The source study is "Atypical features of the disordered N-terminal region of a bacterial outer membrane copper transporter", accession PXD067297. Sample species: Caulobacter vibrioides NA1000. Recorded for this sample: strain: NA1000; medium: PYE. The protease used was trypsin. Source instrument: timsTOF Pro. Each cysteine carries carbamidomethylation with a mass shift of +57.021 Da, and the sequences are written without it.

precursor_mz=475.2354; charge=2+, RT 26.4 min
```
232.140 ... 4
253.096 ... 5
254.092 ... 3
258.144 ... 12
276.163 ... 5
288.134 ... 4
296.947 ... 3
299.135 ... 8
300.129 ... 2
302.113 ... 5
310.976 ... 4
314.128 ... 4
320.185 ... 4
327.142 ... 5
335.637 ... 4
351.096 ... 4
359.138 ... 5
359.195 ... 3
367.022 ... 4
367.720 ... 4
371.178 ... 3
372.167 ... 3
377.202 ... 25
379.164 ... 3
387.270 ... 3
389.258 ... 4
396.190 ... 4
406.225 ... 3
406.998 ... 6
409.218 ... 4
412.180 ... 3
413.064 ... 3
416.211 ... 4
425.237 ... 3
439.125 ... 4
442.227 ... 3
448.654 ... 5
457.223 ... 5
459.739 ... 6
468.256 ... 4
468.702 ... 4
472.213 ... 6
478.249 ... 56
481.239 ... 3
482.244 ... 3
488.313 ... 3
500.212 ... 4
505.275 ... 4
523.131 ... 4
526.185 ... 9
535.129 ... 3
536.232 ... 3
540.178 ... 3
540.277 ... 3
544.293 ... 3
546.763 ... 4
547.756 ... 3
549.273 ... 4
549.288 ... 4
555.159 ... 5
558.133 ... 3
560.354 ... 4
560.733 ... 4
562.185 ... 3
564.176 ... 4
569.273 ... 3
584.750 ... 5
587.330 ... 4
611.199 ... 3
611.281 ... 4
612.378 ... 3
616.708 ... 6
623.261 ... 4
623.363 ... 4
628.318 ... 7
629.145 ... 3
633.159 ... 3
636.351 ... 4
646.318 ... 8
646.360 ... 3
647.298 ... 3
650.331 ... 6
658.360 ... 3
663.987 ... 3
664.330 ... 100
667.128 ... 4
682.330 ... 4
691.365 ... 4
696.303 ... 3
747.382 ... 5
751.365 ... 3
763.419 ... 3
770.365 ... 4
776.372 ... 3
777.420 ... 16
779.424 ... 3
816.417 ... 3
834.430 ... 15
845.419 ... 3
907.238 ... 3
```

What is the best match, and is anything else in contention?
DGLWTTEK
Conf.: high, 99%

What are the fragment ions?
377.20: y3+, 478.25: y4+, 664.33: y5+, 777.42: y6+, 834.43: y7+, 472.21: b4+, 359.20: y3-H2O+, 646.32: y5-H2O+, 647.30: y5-NH3+, 816.42: y7-H2O+, 258.14: a3+, 288.13: internal WT

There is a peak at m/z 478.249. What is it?
For m/z 478.249, the assignment is y4+: the last 4 residues (TTEK), charge 1+.